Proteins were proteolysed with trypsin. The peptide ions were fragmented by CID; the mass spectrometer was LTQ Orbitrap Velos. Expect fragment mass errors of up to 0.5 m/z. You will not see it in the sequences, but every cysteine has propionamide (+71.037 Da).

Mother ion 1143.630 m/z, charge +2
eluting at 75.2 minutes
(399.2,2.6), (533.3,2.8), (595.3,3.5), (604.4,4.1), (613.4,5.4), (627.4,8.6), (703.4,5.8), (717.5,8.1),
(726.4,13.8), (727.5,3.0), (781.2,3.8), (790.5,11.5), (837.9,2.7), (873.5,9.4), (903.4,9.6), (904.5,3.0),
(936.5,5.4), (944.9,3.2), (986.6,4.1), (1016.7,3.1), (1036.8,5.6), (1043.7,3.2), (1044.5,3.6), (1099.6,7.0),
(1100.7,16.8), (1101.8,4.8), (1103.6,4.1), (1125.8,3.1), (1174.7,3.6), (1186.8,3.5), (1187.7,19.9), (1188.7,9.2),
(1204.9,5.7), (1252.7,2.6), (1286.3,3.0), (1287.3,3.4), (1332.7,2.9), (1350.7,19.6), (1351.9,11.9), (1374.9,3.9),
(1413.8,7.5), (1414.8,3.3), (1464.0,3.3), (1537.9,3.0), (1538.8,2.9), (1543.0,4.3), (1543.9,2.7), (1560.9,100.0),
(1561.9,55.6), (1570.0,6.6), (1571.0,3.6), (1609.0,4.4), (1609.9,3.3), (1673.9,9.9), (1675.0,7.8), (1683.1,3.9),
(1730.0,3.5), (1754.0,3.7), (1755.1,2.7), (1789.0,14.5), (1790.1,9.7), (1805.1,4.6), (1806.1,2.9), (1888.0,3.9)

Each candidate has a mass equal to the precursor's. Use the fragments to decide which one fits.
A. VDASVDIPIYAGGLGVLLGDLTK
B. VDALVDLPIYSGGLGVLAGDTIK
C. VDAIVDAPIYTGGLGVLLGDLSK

Answer: B
b and y ions that find a matching peak: 3 for A, 28 for B and 9 for C.

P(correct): 0.99
Fragment assignments: b4 = 399.2, y5 = 533.3, b6-18 = 595.3, y6 = 604.4, b6 = 613.4, y7 = 717.5, b7 = 726.4, b7 iso1 = 727.5, y9 = 873.5, b9 = 936.5, y10 = 986.6, y21^2 = 1036.8, y11 = 1043.7, b10 = 1099.6, y12 = 1100.7, y12 iso1 = 1101.8, b11 = 1186.8, y13 = 1187.7, y13 iso1 = 1188.7, y14-18 = 1332.7, y14 = 1350.7, y14 iso1 = 1351.9, b14 = 1413.8, b14 iso1 = 1414.8, y16 = 1560.9, y16 iso1 = 1561.9, y17 = 1673.9, y17 iso1 = 1675.0, b18 = 1754.0, b18 iso1 = 1755.1, y18 = 1789.0, y18 iso1 = 1790.1, y19 = 1888.0